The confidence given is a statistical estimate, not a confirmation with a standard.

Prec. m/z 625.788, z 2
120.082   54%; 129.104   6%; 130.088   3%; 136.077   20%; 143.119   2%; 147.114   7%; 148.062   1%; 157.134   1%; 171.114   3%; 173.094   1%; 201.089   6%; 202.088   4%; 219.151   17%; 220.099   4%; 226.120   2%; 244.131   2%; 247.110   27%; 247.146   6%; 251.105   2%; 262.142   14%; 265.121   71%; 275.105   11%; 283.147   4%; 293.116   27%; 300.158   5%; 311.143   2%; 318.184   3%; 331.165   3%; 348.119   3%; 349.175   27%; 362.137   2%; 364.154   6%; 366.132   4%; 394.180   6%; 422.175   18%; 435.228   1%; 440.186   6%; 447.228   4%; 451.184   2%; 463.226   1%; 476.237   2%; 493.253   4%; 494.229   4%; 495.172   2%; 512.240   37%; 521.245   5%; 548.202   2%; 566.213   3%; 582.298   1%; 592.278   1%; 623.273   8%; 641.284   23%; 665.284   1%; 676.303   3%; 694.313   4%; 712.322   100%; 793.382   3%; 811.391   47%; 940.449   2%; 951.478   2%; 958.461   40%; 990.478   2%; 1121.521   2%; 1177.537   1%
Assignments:
y1 147.114
y2 262.142
y3 349.175
y4 512.240
y5 641.284
y6 712.322
y7 811.391
y8 958.461
y9 1121.521
b2 293.116
b3 440.186
y1-H2O 129.104
y1-NH3 130.088
y2-H2O 244.131
y3-H2O 331.165
y4-H2O 494.229
y5-H2O 623.273
y6-H2O 694.313
y7-H2O 793.382
y8-H2O 940.449
b2-H2O 275.105
b3-H2O 422.175
b4-H2O 521.245
b5-H2O 592.278
a2 265.121
int. VA-CO 143.119
int. VA 171.114
int. AE-CO 173.094
int. AE 201.089
int. FV-CO 219.151
int. FV 247.146
int. YS 251.105
int. YF-CO 283.147
int. VAE 300.158
int. YF 311.143
int. FVA 318.184
int. YSD-H2O 348.119
int. AEY 364.154
int. YSD 366.132
int. FVAE 447.228
int. AEYS 451.184
int. VAEY 463.226
F immonium 120.082
Y immonium 136.077
Proposed peptides:
1. EYFVAEYSDK, probability 99%
Chemical formula: C58H79N11O20
Calculated monoisotopic mass: 1249.5503 Da
Explained intensity: 90%
Precursor neutral mass: 1249.561 Da
Residues the ladder does not order: none

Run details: Proteins were digested with trypsin. MS2 spectra: HCD, acquired on Orbitrap Fusion Lumos.